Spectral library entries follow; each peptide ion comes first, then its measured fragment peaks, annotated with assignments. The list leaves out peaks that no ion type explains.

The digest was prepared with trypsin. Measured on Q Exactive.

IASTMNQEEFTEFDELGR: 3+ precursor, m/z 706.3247
101.072|5 "imm Q"
102.056|26 "imm E"
112.088|4 "imm R-NH3"
120.081|100 "imm F"
157.134|17 "a2+"
175.119|16 "y1+"
185.129|13 "b2+"
215.114|8 "y2-NH3+"
232.140|11 "y2+"
235.109|3 "int. FD-CO"
245.077|5 "int. DE"
246.090|3 "int. MN"
249.123|6 "int. FT"
254.151|3 "b3-H2O+"
263.103|6 "int. FD"
277.118|3 "int. EF"
328.198|3 "y3-NH3+"
345.225|20 "y3+"
355.202|3 "b4-H2O+"
392.147|6 "int. EFD"
456.258|4 "y4-H2O+"
474.269|37 "y4+"
589.297|33 "y5+"
736.364|59 "y6+"
847.391|8 "y7-H2O+"
865.410|32 "y7+"
966.449|28 "y8+"
1095.515|2 "y9-H2O+"
1113.517|15 "y9+"
1242.561|8 "y10+"
Match probability: 0.99

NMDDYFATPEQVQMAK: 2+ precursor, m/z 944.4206
101.071|15 "imm Q"
102.056|5 "imm E"
104.053|19 "imm M"
120.081|23 "imm F"
129.102|9 "y1-H2O+"
130.086|6 "y1-NH3+"
136.076|68 "imm Y"
147.113|16 "y1+"
199.109|6 "int. TP"
200.139|5 "y2-H2O+"
218.097|62 "a2+"
218.150|21 "y2+"
227.104|15 "int. PE"
228.134|11 "int. QV"
229.064|11 "b2-NH3+"
246.091|44 "b2+"
247.075|9 "int. MD"
251.104|9 "int. DY-CO"
258.110|5 "int. EQ"
260.106|5 "int. QM"
279.098|7 "int. DY"
331.145|5 "int. QMA"
349.191|7 "y3+"
355.161|61 "int. PEQ"
361.118|10 "b3+"
362.104|19 "int. MDD"
394.125|8 "int. DDY"
454.232|18 "int. PEQV"
459.239|11 "y4-H2O+"
460.223|17 "y4-NH3+"
476.144|24 "b4+"
477.248|28 "y4+"
576.316|18 "y5+"
582.289|21 "int. PEQVQ"
930.472|100 "y8+"
1031.519|20 "y9+"
1249.616|18 "y11+"
Match probability: 0.99

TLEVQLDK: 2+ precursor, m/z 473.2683
102.056|3 "imm E"
129.103|12 "y1-H2O+"
130.087|7 "y1-NH3+"
147.114|13 "y1+"
187.145|100 "a2+"
197.129|6 "b2-H2O+"
201.124|7 "int. EV-CO"
211.109|6 "int. EV-H2O"
214.156|2 "int. QL-CO"
215.140|14 "b2+"
225.123|3 "int. LE-H2O"
228.135|9 "int. VQ"
229.119|3 "int. EV"
242.151|6 "int. QL"
243.135|5 "int. LE"
244.131|2 "y2-H2O+"
262.140|14 "y2+"
339.168|14 "int. EVQ-H2O"
357.178|16 "int. EVQ"
375.225|12 "y3+"
485.276|3 "y4-H2O+"
486.258|8 "y4-NH3+"
503.284|5 "y4+"
602.355|8 "y5+"
713.386|4 "y6-H2O+"
731.395|16 "y6+"
844.483|1 "y7+"
Match probability: 0.99